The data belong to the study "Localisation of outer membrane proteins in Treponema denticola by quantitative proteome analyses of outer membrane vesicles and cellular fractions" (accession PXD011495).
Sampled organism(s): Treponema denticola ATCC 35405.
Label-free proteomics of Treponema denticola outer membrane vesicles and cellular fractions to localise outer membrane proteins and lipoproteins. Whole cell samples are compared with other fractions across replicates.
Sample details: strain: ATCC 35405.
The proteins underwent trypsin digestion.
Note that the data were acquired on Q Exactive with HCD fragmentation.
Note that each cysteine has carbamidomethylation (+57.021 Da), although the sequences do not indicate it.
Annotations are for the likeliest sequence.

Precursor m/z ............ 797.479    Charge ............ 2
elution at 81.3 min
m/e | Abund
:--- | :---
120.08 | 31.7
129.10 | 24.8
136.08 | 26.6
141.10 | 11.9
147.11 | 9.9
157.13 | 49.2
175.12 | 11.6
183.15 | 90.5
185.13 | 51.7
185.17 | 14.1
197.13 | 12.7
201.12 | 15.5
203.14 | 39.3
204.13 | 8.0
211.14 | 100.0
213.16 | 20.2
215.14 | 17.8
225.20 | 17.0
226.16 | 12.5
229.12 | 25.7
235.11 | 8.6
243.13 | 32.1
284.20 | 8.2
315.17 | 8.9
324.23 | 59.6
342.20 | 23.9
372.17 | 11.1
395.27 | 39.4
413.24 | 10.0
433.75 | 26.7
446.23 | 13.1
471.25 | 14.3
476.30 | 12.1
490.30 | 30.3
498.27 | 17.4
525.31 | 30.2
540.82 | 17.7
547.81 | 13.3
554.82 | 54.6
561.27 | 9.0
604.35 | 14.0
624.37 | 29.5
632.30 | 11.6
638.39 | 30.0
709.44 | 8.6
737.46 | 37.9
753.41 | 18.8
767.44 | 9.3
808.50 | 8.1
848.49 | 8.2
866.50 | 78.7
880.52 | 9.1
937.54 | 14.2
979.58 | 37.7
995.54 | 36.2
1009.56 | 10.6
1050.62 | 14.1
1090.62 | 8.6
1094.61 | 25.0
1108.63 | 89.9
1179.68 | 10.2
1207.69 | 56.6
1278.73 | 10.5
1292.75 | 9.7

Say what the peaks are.
183.15 a2 | 185.13 y2-H2O | 185.17 LV-CO internal | 201.12 VE-CO internal | 203.14 y2 | 211.14 b2 | 213.16 LV internal | 215.14 EI-CO internal | 226.16 PK internal | 229.12 VE internal | 243.13 EI internal | 284.20 ALV internal | 315.17 KDA internal | 342.20 LVE internal | 413.24 ALVE internal | 433.75 b8^2 | 471.25 VEIE internal | 490.30 b9^2 | 525.31 b5 | 554.82 b10^2 | 604.35 b11^2 | 624.37 PKDALV internal | 638.39 b6 | 737.46 b7 | 848.49 b8-H2O | 866.50 b8 | 979.58 b9 | 1090.62 b10-H2O | 1108.63 b10 | 1207.69 b11

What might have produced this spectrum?
LPKDALVEIEVIALA
ID confidence: 0.99
Could also be: none

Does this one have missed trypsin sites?
1, namely after K3.

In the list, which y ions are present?
y2.

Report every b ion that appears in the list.
b2, b5, b6, b7, b8, b9, b10 and b11.

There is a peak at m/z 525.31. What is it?
The peak at m/z 525.31 belongs to b5, i.e. the first 5 residues (LPKDA), charge 1+.